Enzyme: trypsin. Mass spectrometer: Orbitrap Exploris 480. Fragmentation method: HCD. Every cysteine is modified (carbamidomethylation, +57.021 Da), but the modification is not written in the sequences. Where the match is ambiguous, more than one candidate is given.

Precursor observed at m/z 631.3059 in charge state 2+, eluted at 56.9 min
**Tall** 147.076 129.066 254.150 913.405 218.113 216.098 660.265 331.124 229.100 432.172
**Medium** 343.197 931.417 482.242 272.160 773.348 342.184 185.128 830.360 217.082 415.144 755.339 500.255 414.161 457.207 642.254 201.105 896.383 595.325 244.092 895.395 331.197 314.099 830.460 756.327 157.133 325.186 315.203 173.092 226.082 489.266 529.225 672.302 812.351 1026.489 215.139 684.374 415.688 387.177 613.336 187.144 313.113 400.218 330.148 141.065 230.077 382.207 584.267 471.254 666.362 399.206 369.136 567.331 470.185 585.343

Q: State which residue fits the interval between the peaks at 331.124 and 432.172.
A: A difference of 101.048 is observed; it matches threonine (T), residue mass 101.048.

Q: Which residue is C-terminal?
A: Alanine, written A.

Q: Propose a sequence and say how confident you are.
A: TNDTPMIGTLAGA (confidence 0.99)

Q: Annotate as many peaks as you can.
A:
147.076  y2+
218.113  y3+
331.197  y4+
489.266  y6+
216.098  b2+
331.124  b3+
432.172  b4+
529.225  b5+
660.265  b6+
773.348  b7+
931.417  b9+
129.066  y2-H2O+
471.254  y6-H2O+
313.113  b3-H2O+
314.099  b3-NH3+
414.161  b4-H2O+
415.144  b4-NH3+
642.254  b6-H2O+
755.339  b7-H2O+
756.327  b7-NH3+
913.405  b9-H2O+
1026.489  b10-H2O+
157.133  LA-CO internal
185.128  LA internal
187.144  TL-CO internal
201.105  PM-CO internal
215.139  TL internal
217.082  DT internal
229.100  PM internal
230.077  ND internal
254.150  IGT-H2O internal
272.160  IGT internal
330.148  TPM internal
342.184  PMI internal
343.197  GTLA internal
399.206  PMIG internal
500.255  PMIGT internal
613.336  PMIGTL internal